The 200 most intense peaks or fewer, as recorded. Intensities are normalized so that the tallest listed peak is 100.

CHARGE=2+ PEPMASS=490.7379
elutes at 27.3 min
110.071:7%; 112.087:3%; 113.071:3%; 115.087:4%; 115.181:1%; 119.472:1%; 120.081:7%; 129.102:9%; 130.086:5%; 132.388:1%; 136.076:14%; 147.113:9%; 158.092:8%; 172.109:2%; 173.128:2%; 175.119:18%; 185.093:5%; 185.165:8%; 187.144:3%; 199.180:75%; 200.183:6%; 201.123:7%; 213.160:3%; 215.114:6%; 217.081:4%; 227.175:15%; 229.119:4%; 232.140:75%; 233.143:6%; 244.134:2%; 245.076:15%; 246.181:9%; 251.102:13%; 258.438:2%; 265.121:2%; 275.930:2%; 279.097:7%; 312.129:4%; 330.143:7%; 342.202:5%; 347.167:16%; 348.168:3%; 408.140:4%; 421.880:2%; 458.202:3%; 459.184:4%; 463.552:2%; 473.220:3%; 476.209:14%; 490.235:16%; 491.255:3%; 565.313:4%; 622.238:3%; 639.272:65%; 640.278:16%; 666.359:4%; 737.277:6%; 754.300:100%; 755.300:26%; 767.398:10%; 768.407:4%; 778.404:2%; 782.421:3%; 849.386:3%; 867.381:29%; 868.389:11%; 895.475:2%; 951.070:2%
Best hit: LLDYEDGR
Certainty: high
Elemental formula: C42H65N11O16; Calculated mass: 979.4611 Da; Error: +0.2 ppm; Intensity explained: 79%; Cleavages seen: 7 of 7; Stretches of unproven order: none
Fragment ions: 112.087 imm. R-NH3 | 136.076 imm. Y | 158.092 y1-NH3 | 175.119 y1 | 199.180 a2 | 200.183 a2 M+1 | 201.123 internal LD-CO | 215.114 y2-NH3 | 217.081 internal ED-CO | 227.175 b2 | 229.119 internal LD | 232.140 y2 | 233.143 y2 M+1 | 245.076 internal ED | 251.102 internal DY-CO | 279.097 internal DY | 330.143 y3-NH3 | 342.202 b3 | 347.167 y3 | 348.168 y3 M+1 | 408.140 internal DYE | 458.202 y4-H2O | 459.184 y4-NH3 | 476.209 y4 | 639.272 y5 | 640.278 y5 M+1 | 737.277 y6-NH3 | 754.300 y6 | 755.300 y6 M+1 | 867.381 y7 | 868.389 y7 M+1

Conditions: Recorded for this sample: run type: standard. The method of fragmentation was HCD. Sample: chemically synthesised peptides.